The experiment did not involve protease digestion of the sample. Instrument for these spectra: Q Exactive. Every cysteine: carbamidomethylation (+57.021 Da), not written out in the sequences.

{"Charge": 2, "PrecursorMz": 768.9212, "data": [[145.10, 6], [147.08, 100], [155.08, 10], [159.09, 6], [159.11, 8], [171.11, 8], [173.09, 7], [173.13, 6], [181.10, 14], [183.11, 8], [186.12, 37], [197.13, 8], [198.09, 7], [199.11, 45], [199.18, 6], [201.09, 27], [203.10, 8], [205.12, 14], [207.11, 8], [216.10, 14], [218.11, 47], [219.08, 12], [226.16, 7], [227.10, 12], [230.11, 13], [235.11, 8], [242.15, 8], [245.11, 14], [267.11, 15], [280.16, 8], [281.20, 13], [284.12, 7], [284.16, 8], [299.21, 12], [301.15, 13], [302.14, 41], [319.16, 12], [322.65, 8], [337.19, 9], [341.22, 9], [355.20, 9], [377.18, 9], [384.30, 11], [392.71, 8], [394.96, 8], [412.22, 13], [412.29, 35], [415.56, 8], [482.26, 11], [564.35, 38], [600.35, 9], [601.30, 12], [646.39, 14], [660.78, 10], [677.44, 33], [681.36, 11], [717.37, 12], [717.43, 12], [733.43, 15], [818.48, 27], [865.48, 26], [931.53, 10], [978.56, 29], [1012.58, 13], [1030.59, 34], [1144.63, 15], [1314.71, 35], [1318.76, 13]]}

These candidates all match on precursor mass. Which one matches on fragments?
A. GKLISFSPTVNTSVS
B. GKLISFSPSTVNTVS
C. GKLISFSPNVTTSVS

Answer: A
Per candidate, the matched b and y ions number 9 for A, 6 for B and 7 for C.

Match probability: 99%
Peak identities:
186.12  b2
412.29  b4
1314.71  b13-H2O
1030.59  b10
733.43  b7
1144.63  b11
205.12  y2
646.39  b6
412.22  internal PTVN
281.20  b3-H2O
1012.58  b10-H2O
299.21  b3
384.30  a4
931.53  b9